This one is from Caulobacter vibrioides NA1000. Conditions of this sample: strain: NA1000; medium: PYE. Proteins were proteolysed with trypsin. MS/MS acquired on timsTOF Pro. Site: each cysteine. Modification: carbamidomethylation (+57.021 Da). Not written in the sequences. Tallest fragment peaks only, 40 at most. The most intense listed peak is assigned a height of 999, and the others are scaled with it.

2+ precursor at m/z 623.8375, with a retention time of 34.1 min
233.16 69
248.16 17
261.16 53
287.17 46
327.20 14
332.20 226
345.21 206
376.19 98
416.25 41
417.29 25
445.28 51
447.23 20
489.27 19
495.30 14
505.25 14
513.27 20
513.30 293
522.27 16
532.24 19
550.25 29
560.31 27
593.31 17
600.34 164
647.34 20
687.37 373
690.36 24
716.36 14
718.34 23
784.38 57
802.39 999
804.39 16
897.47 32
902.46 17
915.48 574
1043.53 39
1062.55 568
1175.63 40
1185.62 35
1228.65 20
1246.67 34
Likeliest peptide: ALFLDSSPAPTK (confident, 99%)
Modifications: none | Precursor mass error: -0.0 ppm | Share of listed intensity explained: 92% | Cleavages seen: 10 of 11 | Protein match: 4-hydroxy-tetrahydrodipicolinate synthase (dapA, Q9A900) | Position in protein: 245-256 | Organism: Caulobacter vibrioides | Neutral mass: 1245.660 Da
Labelled peaks: 233.16 = internal-LF-CO | 248.16 = y2+ | 261.16 = internal-LF | 327.20 = y3-H2O+ | 332.20 = b3+ | 345.21 = y3+ | 376.19 = internal-FLD | 416.25 = y4+ | 417.29 = a4+ | 445.28 = b4+ | 489.27 = internal-LFLD | 495.30 = y5-H2O+ | 513.30 = y5+ | 560.31 = b5+ | 600.34 = y6+ | 647.34 = b6+ | 687.37 = y7+ | 716.36 = b7-H2O+ | 784.38 = y8-H2O+ | 802.39 = y8+ | 897.47 = y9-H2O+ | 902.46 = b9+ | 915.48 = y9+ | 1062.55 = y10+ | 1175.63 = y11+ | 1246.67 = prec+